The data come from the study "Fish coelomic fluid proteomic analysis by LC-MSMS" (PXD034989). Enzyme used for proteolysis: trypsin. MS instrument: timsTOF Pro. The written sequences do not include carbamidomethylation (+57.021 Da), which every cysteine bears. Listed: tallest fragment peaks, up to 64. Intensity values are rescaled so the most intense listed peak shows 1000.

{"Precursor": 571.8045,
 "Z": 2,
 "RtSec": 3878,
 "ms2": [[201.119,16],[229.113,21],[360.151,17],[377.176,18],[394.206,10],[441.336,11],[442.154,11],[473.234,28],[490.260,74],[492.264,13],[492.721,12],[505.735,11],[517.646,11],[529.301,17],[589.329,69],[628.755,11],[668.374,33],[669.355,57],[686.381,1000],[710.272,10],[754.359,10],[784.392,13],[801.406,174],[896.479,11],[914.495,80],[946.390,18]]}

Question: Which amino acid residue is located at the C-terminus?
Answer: Arginine [R].

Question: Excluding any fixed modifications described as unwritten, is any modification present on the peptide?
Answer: No, nothing to report.

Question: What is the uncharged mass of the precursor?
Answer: 1141.594 Da, the result of (m/z minus 1.00728) times 2.

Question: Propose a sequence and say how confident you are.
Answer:
* DLLDPVISDR | firm, 99%

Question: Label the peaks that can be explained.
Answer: 201.119 [a2]; 360.151 [y3-NH3]; 377.176 [y3]; 473.234 [y4-NH3]; 490.260 [y4]; 589.329 [y5]; 668.374 [y6-H2O]; 669.355 [y6-NH3]; 686.381 [y6]; 801.406 [y7]; 896.479 [y8-H2O]; 914.495 [y8]

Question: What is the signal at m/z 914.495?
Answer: The peak at m/z 914.495 is assigned to y8, which represents the last 8 residues (LDPVISDR), charge 1+.

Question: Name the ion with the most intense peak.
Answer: m/z 686.381 corresponds to y6, i.e. the last 6 residues (PVISDR), charge 1+.